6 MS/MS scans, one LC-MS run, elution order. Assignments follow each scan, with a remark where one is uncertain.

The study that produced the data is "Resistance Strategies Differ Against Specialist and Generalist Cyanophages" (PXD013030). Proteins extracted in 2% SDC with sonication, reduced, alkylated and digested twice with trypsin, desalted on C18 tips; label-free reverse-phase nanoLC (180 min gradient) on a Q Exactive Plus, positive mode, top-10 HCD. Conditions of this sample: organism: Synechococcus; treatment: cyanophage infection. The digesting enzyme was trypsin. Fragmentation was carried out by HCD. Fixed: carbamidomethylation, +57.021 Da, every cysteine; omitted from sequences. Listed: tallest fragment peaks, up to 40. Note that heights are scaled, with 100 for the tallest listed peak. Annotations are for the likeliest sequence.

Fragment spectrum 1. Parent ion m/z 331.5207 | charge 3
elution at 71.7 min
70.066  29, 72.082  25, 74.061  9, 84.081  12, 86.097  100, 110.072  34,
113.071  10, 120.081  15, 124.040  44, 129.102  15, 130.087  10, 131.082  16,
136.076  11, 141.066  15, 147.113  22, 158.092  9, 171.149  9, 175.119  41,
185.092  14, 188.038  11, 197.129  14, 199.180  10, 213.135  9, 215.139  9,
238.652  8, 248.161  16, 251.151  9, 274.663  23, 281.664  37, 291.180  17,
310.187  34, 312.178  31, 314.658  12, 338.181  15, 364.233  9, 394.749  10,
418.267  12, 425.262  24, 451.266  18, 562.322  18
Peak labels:
86.097 → immonium L/I
110.072 → immonium H
141.066 → b2-CH4SO
158.092 → y1-NH3
175.119 → y1
213.135 → y3(2+)
281.664 → y4(2+)
310.187 → p-CH4SO(3+)
312.178 → y2
364.233 → int LLH
394.749 → y6(2+)
425.262 → y3
562.322 → y4
Matches:
  GM[Oxidation]LLHIHR | 0.99

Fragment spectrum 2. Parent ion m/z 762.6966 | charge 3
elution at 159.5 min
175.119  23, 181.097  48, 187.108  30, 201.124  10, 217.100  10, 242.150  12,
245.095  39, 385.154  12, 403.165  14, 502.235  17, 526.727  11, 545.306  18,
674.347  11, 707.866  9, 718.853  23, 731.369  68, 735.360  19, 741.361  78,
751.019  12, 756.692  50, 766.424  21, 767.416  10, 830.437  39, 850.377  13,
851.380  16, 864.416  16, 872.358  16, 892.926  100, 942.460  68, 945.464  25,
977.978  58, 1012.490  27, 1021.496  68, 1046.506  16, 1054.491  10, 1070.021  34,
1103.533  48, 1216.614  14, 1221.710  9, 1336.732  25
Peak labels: no assignments
Matches: unassigned

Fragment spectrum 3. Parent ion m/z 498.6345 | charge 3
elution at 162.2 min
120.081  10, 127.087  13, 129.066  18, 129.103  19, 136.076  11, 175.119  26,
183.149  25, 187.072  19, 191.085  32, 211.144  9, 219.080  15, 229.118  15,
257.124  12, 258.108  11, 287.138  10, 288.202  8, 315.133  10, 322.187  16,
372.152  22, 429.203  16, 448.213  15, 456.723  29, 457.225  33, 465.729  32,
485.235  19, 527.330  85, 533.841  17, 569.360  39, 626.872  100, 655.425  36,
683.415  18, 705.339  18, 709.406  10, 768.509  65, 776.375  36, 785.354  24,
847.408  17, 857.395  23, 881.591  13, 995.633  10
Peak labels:
129.066 → b2
175.119 → y1
187.072 → int DA
229.118 → int ID
257.124 → int AAN
258.108 → int DAA
372.152 → int DAAN
527.330 → y5
533.841 → y10(2+)
569.360 → y11(2+)
626.872 → y12(2+)
655.425 → y6
683.415 → y13(2+)
768.509 → y7
881.591 → y8
995.633 → y9
Matches:
  GAIDAANILKPALAR | 0.99

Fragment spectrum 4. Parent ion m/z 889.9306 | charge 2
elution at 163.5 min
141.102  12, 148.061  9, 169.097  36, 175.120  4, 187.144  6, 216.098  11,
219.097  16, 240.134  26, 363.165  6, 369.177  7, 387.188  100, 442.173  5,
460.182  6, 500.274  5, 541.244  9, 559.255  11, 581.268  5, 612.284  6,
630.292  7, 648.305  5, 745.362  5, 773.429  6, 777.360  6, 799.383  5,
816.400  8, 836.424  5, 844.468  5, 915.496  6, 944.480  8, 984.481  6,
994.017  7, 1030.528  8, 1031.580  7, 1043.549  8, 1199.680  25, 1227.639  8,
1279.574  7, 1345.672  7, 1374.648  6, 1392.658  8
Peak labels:
175.120 → y1
216.098 → b2
363.165 → b3
773.429 → y7
844.468 → y8
915.496 → y9
1030.528 → y10
1345.672 → y13
Matches:
  SQFASDLDAATQAQLGR | 0.90

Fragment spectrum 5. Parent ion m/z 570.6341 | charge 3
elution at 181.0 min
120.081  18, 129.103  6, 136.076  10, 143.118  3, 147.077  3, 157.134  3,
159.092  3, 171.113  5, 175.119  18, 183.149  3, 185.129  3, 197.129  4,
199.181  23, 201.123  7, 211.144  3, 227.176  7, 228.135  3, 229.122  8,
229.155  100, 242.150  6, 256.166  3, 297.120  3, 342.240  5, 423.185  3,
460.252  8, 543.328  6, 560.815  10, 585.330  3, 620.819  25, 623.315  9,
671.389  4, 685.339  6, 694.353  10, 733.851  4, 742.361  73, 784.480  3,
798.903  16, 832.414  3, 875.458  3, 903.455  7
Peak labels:
136.076 → immonium Y
143.118 → int GL-CO
157.134 → int AL-CO
171.113 → int GL
175.119 → y1
185.129 → int AL
199.181 → a2
227.176 → b2
228.135 → int IN
256.166 → int AAL
460.252 → y4
623.315 → y5
685.339 → y13(2+)
694.353 → y6
733.851 → y14-NH3(2+)
742.361 → y14(2+)
798.903 → y15(2+)
832.414 → b8
875.458 → a9
903.455 → b9
Matches:
  IINEPTAAALAYGLDR with a sodium ion in place of a proton (+21.982 Da) (unlocalised) | 0.90

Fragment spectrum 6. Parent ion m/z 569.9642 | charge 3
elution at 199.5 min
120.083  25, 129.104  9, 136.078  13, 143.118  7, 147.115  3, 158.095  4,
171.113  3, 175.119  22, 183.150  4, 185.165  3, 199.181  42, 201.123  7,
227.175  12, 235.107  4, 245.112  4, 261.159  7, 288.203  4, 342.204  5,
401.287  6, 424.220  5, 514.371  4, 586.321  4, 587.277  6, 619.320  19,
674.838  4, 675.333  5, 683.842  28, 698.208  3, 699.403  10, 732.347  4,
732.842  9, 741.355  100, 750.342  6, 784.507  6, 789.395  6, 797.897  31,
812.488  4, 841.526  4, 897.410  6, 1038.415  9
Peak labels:
143.118 → int GL-CO
158.095 → y1-NH3
171.113 → int GL
175.119 → y1
199.181 → a2
227.175 → b2
288.203 → y2
342.204 → b3
401.287 → y3
514.371 → y4
619.320 → y12(2+)
674.838 → y13-H2O(2+)
675.333 → y13-NH3(2+)
683.842 → y13(2+)
732.347 → y14-H2O(2+)
732.842 → y14-NH3(2+)
741.355 → y14(2+)
784.507 → y7
797.897 → y15(2+)
1038.415 → b10
Matches:
  LLDEGMAGDNVGLLLR with a sodium ion in place of a proton (+21.982 Da); the site is not settled | 0.90